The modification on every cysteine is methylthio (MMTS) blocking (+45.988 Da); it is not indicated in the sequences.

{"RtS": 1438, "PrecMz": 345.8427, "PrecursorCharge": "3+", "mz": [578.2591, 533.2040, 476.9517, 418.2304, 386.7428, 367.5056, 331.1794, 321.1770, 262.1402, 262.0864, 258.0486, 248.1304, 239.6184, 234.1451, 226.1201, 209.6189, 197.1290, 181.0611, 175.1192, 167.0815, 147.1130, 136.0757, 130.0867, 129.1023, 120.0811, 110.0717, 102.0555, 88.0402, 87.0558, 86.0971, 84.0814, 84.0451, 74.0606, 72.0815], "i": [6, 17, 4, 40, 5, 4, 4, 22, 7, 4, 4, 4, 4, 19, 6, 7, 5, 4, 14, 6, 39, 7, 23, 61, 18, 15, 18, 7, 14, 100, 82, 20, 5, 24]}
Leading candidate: NM(ox)LKDPSSK (secure, 99%)
Modified residues: oxidation on M2
Theoretical neutral mass: 1034.5066 Da
Precursor mass error: -0.4 ppm
Matched intensity: 69%
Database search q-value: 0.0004
Ion assignments: 74.0606 (y1++); 84.0814 (imm K-NH3); 86.0971 (imm L/I); 87.0558 (a1+); 88.0402 (imm D); 129.1023 (y1-H2O+); 130.0867 (y1-NH3+); 147.1130 (y1+); 209.6189 (y4++); 234.1451 (y2+); 262.0864 (b2+); 321.1770 (y3+); 331.1794 (y6++); 418.2304 (y4+)

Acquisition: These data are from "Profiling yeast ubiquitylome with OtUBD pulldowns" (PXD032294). The material is from Saccharomyces cerevisiae. Sample conditions: material: whole cell lysate, affinity pulldown eluate; medium: YPD; time: mid-exponential phase. Peptides were produced with trypsin as the protease. Run on Q Exactive.